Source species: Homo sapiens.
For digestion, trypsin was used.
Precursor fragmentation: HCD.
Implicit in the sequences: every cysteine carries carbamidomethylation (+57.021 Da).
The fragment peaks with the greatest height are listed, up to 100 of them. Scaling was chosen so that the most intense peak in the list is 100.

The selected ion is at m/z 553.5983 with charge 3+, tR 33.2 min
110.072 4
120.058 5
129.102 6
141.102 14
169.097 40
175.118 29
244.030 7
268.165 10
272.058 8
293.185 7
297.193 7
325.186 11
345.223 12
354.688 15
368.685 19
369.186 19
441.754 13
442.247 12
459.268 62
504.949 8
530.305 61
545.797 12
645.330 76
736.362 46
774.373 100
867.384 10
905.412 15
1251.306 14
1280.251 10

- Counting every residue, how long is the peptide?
  17 amino acid residues.

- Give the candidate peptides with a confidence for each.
  PAVGVGDTGMEDANAVR (prob. 99%)

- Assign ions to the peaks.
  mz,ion
141.102,a2
169.097,b2
175.118,y1
268.165,b3
297.193,a4
325.186,b4
345.223,y3
459.268,y4
530.305,y5
645.330,y6
736.362,b9-H2O
774.373,y7
905.412,y8

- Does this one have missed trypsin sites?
  It has none.